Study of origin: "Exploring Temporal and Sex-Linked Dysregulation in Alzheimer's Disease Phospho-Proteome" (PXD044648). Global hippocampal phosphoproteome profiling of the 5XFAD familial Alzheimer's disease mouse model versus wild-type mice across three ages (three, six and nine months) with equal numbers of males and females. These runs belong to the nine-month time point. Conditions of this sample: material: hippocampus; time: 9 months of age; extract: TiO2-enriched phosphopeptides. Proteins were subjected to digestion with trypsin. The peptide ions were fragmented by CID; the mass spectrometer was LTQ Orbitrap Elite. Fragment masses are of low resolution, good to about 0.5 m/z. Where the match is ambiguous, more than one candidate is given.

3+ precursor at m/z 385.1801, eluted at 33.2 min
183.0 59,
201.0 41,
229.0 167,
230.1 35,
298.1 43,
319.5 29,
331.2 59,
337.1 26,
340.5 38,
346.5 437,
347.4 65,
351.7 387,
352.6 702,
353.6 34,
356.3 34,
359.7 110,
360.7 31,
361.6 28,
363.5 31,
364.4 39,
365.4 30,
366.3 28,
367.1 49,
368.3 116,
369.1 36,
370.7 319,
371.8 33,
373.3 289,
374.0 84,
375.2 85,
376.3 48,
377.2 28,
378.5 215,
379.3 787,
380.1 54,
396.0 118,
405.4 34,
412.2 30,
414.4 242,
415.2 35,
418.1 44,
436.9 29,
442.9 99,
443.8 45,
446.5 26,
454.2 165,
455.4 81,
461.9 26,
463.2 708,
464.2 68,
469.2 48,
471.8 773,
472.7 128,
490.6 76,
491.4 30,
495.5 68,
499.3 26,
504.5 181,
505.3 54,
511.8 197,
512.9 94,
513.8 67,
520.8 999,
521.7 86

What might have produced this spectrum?
LDS(ph)PSRSPSK
Confidence: 0.95

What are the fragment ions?
  229.0 b2
  352.6 precursor-H3PO4³⁺
  359.7 b6-H2O²⁺
  379.3 precursor-H2O³⁺
  396.0 b3
  414.4 y8-H3PO4²⁺
  463.2 y8²⁺
  471.8 y9-H3PO4²⁺
  504.5 b9²⁺
  520.8 y9²⁺

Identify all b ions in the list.
b2, b3 and b9.

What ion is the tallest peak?
The signal at m/z 520.8 corresponds to y9²⁺, namely the last 9 residues (DSPSRSPSK), charge 2+.

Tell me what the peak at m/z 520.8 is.
At m/z 520.8 the ion is y9²⁺, which denotes the last 9 residues (DSPSRSPSK), charge 2+.

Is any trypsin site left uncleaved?
The missed-cleavage count is 1, with no cut after R6.